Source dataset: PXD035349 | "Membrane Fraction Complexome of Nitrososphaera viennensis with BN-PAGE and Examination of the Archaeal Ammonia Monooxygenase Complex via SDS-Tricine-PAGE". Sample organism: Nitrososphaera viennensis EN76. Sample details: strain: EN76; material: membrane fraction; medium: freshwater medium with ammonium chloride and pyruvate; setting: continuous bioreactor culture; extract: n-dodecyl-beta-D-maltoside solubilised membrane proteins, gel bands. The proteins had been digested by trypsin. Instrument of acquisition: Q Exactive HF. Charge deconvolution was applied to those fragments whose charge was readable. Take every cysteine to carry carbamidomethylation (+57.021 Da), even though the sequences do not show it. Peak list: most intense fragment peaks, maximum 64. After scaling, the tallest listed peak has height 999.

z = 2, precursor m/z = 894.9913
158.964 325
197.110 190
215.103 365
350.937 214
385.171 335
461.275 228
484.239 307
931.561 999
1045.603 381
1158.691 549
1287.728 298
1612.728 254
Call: DVTSVEINPIIFNTVK
ID confidence: 0.90
Other candidates: none in contention
Modifications: none
Elemental formula: C81H133N19O26
Calculated monoisotopic mass: 1787.9669 Da
Cleavages seen: 6 of 15
Protein match: Putative SAM-dependent methyltransferase (NVIE_019750, A0A060HRS8)
Location: 364-379
Precursor neutral mass: 1787.968 Da
Assignments: 215.103 b2, 385.171 b4-H2O, 461.275 y4, 484.239 b5-H2O, 931.561 y8, 1045.603 y9, 1158.691 y10, 1287.728 y11